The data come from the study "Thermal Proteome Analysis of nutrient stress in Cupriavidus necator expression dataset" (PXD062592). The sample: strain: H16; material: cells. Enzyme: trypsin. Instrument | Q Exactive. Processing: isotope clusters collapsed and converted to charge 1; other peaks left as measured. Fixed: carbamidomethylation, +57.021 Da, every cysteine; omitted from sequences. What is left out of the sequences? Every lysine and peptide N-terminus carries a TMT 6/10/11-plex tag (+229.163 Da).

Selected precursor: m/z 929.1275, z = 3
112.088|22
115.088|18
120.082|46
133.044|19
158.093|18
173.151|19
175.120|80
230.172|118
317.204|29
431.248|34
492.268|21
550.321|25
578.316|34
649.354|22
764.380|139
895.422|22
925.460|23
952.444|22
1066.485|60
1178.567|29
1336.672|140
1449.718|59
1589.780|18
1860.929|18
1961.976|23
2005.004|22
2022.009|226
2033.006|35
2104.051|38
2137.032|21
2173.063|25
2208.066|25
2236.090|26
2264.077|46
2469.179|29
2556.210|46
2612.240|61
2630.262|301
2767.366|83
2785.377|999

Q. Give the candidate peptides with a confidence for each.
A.
1) SNFADMGNIGGRPAGSVTAACFLSR (confidence 0.99)

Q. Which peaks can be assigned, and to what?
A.
112.088,immonium R-NH3
120.082,immonium F
133.044,immonium C(cam)
158.093,y1-NH3+
175.120,y1+
230.172,tag ion
317.204,b1+
431.248,b2+
550.321,a3+
578.316,b3+
649.354,b4+
764.380,b5+
895.422,b6+
925.460,y8+
952.444,b7+
1066.485,b8+
1336.672,y13+
1449.718,b12+
1589.780,y16-NH3+
1860.929,b17+
1961.976,b18+
2022.009,y20+
2033.006,b19+
2104.051,b20+
2137.032,y21+
2208.066,y22+
2236.090,a21+
2264.077,b21+
2469.179,y24+
2785.377,precursor+

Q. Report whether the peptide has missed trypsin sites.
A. The peptide contains none.

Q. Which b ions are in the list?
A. b1, b2, b3, b4, b5, b6, b7, b8, b12, b17, b18, b19, b20 and b21.

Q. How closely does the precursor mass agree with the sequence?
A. Theory gives m/z 929.1286; the error is then -1.1 ppm.

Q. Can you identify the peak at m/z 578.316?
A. m/z 578.316 is assigned as b3+, that is, the first 3 residues (SNF), charge 1+.